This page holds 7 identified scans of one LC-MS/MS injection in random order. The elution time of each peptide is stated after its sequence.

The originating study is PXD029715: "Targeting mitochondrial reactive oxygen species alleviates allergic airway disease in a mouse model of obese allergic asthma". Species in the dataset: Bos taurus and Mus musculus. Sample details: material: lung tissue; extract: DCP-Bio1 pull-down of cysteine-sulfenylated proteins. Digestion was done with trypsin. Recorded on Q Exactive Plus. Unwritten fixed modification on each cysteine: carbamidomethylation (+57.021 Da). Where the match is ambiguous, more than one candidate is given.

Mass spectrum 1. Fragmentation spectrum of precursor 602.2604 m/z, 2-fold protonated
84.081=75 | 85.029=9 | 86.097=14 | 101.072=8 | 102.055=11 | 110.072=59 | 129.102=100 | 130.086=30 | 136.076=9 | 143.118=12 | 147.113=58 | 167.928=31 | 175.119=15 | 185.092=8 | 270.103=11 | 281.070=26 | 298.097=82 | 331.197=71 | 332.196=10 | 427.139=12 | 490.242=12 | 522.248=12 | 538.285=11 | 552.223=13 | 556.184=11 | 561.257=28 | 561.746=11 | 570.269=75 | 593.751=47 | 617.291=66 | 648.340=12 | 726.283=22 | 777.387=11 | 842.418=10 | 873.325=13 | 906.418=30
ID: CHEEGLM[Oxidation]PSK, 99%
Annotated peaks:
147.11 y1 +K
331.20 y3 +PS
648.34 y6 +GLM[Oxidation]
777.39 y7 +E
906.42 y8 +E
522.25 y9 2+ +H
298.10 b2 +CH
427.14 b3 +E
556.18 b4 +E
726.28 b6 +GL
873.33 b7 +M[Oxidation]
129.10 y1-H2O
130.09 y1-NH3
270.10 a2
593.75 parent-NH3 2+
185.09 internal PS
84.08 imm(K-NH3)
86.10 imm(L/I)
102.06 imm(E)
110.07 imm(H)
RT (min): 38.0

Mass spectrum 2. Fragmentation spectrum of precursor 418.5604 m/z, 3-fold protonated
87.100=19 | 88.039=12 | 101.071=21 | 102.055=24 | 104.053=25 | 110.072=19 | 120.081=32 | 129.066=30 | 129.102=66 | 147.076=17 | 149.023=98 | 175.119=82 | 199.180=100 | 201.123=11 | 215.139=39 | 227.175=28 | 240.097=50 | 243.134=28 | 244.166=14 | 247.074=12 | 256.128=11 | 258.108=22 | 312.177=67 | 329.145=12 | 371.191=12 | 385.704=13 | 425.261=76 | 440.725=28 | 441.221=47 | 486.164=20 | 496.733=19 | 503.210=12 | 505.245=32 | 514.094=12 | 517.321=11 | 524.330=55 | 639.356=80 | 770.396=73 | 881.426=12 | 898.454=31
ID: ILEQMDVIHR, 99%
Annotated peaks:
175.12 y1 +R
312.18 y2 +H
425.26 y3 +I
524.33 y4 +V
639.36 y5 +D
770.40 y6 +M
385.70 y6 2+
898.45 y7 +Q
227.18 b2 +IL
881.43 y7-NH3
440.73 y7-H2O 2+
441.22 y7-NH3 2+
505.25 y8-H2O 2+
199.18 a2
215.14 internal LE-CO
240.10 internal EQ-H2O
243.13 internal LE
247.07 internal MD
258.11 internal EQ
371.19 internal LEQ
88.04 imm(D)
101.07 imm(Q)
102.06 imm(E)
104.05 imm(M)
110.07 imm(H)
RT (min): 79.3

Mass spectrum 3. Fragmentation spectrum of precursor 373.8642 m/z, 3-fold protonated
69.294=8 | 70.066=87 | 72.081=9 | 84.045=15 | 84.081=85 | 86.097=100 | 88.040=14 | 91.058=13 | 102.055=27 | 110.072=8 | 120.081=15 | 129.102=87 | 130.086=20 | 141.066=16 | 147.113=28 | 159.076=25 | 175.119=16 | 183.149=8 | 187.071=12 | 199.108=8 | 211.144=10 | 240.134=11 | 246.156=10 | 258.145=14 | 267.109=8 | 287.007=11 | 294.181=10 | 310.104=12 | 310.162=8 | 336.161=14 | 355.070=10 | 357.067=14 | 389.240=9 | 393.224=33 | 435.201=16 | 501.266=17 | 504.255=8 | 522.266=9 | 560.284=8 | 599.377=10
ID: KVSADPEFAR, 99%
Annotated peaks:
175.12 y1 +R
246.16 y2 +A
393.22 y3 +F
522.27 y4 +E
310.16 y5 2+ +P
501.27 b5
504.26 y4-H2O
211.14 b2-NH3
240.13 internal VSA-H2O
258.15 internal VSA
70.07 imm(P)
72.08 imm(V)
84.05 imm(E-H2O)
84.08 imm(K-NH3)
88.04 imm(D)
102.06 imm(E)
120.08 imm(F)
RT (min): 53.5

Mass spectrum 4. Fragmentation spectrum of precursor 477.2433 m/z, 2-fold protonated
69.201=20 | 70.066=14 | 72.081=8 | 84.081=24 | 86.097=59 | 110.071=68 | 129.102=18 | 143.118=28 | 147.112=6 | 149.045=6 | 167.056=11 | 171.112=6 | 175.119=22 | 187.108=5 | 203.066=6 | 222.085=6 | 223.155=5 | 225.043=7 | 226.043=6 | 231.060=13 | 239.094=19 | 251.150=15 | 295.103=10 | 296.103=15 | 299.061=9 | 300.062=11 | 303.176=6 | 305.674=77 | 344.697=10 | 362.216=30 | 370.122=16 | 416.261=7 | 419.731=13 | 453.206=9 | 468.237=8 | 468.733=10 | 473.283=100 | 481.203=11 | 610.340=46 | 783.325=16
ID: DDLHGIQR, 99%
Annotated peaks:
175.12 y1 +R
303.18 y2 +Q
416.26 y3 +I
473.28 y4 +G
610.34 y5 +H
305.67 y5 2+
362.22 y6 2+ +L
419.73 y7 2+ +D
231.06 b2 +DD
481.20 b4 +LH
203.07 a2
453.21 a4
468.24 parent-H2O 2+
468.73 parent-NH3 2+
143.12 internal GI-CO
171.11 internal GI
223.16 internal LH-CO
251.15 internal LH
86.10 imm(L/I)
110.07 imm(H)
RT (min): 44.9

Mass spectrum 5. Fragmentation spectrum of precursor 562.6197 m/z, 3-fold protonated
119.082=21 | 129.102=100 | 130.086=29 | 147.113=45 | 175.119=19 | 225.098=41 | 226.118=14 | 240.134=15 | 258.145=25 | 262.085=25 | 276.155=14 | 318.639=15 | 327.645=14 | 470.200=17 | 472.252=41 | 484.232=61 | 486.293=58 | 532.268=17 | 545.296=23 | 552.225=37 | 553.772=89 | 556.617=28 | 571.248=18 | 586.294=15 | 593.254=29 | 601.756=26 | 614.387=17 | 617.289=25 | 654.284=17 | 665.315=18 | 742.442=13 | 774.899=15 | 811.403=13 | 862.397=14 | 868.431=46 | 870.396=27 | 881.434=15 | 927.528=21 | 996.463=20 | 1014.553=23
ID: HSSSATTSGQQKPLEK, 99%
Annotated peaks:
147.11 y1 +K
276.16 y2 +E
486.29 y4 +PL
614.39 y5 +K
742.44 y6 +Q
927.53 y8 +GQ
1014.55 y9 +S
774.90 y15 2+
225.10 b2 +HS
470.20 b5 +SSA
571.25 b6 +T
129.10 y1-H2O
130.09 y1-NH3
258.15 y2-H2O
654.28 b7-H2O
327.65 b7-H2O 2+
556.62 parent-H2O 3+
RT (min): 34.7

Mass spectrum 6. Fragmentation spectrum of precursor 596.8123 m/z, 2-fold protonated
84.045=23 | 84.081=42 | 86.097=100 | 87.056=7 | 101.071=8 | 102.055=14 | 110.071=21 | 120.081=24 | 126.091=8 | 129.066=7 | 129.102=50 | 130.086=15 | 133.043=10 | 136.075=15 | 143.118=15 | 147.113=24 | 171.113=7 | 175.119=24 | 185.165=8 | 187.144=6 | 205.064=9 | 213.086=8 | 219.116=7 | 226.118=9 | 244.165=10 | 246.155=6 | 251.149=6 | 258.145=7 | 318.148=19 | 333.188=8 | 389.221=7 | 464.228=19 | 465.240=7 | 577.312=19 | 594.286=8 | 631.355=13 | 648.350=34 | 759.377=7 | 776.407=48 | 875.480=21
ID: LGM[Oxidation]VQAIMSAR, 99%
Annotated peaks:
175.12 y1 +R
246.16 y2 +A
333.19 y3 +S
464.23 y4 +M
577.31 y5 +I
648.35 y6 +A
776.41 y7 +Q
875.48 y8 +V
171.11 b2 +LG
318.15 b3 +M[Oxidation]
759.38 y7-NH3
143.12 a2
205.06 internal GM[Oxidation]
84.05 imm(Q-NH3)
86.10 imm(L/I)
101.07 imm(Q)
RT (min): 80.5

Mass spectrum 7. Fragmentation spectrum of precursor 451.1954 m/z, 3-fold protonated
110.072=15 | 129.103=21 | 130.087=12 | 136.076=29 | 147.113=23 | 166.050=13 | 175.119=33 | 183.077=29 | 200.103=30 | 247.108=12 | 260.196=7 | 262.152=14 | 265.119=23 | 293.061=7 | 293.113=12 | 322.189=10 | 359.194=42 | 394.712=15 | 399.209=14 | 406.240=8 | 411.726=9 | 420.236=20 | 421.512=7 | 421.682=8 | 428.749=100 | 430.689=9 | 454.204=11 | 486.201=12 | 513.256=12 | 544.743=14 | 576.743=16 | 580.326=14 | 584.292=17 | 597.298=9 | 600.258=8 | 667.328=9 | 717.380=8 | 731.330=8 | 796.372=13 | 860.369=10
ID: AQYEEM[Oxidation]ANHSR, 99%
Annotated peaks:
175.12 y1 +R
262.15 y2 +S
399.21 y3 +H
513.26 y4 +N
584.29 y5 +A
731.33 y6 +M[Oxidation]
860.37 y7 +E
430.69 y7 2+
576.74 y9 2+ +YE
200.10 b2 +AQ
667.33 y6-CH4SO
796.37 y7-CH4SO
421.68 y7-H2O 2+
486.20 y8-H2O 2+
544.74 y9-CH4SO 2+
183.08 b2-NH3
110.07 imm(H)
136.08 imm(Y)
RT (min): 31.4